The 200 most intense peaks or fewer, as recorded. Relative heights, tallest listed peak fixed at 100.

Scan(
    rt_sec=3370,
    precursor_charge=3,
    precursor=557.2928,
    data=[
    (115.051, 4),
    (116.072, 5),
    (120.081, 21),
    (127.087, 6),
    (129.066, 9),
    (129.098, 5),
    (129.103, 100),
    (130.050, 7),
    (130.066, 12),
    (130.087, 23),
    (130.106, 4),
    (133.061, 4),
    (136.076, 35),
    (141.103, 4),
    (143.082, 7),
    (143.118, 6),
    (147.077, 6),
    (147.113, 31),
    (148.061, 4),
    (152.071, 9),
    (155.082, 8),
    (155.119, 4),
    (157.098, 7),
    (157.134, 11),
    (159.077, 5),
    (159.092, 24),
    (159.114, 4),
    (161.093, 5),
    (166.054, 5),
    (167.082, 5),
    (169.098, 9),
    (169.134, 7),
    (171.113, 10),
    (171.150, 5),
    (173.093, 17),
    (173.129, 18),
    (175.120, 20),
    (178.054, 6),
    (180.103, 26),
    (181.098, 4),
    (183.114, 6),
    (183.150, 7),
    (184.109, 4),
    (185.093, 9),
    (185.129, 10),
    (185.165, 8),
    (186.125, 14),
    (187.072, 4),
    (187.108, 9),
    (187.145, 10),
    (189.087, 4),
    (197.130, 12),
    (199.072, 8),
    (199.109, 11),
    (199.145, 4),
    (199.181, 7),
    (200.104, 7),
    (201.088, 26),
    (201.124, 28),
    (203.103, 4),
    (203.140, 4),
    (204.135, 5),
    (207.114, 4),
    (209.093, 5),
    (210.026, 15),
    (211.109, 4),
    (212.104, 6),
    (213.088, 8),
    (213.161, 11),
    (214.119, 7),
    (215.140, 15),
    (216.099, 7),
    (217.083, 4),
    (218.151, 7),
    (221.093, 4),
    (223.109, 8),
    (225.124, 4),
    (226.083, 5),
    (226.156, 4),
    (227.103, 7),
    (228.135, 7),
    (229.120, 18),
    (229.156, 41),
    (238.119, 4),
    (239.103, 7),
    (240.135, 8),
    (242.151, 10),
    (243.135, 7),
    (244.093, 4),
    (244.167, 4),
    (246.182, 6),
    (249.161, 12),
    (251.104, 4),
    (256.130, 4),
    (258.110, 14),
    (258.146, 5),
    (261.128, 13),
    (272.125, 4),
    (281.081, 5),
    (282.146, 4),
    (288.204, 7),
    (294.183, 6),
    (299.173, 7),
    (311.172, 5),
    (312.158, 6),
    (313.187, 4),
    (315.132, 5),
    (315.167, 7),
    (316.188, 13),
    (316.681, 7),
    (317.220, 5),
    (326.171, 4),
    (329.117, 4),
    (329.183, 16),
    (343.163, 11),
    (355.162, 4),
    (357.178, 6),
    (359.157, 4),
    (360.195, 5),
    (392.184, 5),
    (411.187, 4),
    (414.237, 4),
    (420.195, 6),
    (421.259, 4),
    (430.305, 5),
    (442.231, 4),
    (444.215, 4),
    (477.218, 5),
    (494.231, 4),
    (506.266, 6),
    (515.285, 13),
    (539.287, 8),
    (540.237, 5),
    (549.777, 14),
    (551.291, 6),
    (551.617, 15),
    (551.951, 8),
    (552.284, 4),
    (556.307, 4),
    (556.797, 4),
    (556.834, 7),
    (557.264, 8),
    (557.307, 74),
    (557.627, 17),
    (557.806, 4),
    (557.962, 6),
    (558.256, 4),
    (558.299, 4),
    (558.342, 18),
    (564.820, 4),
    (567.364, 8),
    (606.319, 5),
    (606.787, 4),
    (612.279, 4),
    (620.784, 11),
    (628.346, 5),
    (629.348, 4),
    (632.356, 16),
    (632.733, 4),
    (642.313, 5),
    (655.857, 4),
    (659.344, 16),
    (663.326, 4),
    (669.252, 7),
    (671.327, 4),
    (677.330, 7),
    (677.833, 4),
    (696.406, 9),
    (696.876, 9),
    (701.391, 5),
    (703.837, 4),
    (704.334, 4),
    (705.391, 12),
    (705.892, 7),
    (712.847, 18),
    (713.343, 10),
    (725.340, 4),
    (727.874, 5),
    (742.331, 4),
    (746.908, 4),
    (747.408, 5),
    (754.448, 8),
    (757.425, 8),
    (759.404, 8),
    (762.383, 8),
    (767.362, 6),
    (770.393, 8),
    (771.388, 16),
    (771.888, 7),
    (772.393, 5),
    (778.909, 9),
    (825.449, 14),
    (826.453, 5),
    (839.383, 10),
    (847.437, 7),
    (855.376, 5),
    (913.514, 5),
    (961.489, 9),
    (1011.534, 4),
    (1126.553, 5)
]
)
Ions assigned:
147.113	y(1) +K
246.182	y(2) +V
317.220	y(3) +A
159.114	y(3)++
430.305	y(4) +L
567.364	y(5) +H
696.406	y(6) +E
825.449	y(7) +E
1011.534	y(8) +W
506.266	y(8)++
1126.553	y(9) +D
671.327	y(11)++ +TN
727.874	y(12)++ +L
771.388	y(13)++ +S
659.344	b(6)
620.784	b(10)++
677.330	b(11)++ +L
712.847	b(12)++ +A
762.383	b(13)++ +V
129.103	y(1)-H2O
130.087	y(1)-NH3
229.156	y(2)-NH3
199.109	b(2)-NH3
642.313	b(6)-NH3
612.279	b(10)-NH3++
703.837	b(12)-H2O++
704.334	b(12)-NH3++
551.291	precursor-H2O+++
551.617	precursor-NH3+++
311.172	int LTN-H2O
329.183	int LTN
421.259	int HLAV
159.092	imm W
551.951	precursor-NH3+++ isotope
552.284	precursor-NH3+++ 2nd isotope
677.833	b(11)++ isotope
713.343	b(12)++ isotope
771.888	y(13)++ isotope
772.393	y(13)++ 2nd isotope
826.453	y(7) isotope
ID: KSLTNDWEEHLAVK - secure, 99%
Error: +5.6 ppm | Bonds covered: 12 of 13 | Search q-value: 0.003 | Precursor neutral mass: 1668.857 Da | Order taken from the database: T4-N5

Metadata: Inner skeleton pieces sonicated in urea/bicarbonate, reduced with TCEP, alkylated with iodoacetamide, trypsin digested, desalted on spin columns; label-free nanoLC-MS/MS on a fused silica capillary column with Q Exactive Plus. Sample details: organism: Montipora capitata; material: skeletal matrix; treatment: non-bleached. enzyme=trypsin. The data were collected using HCD fragmentation.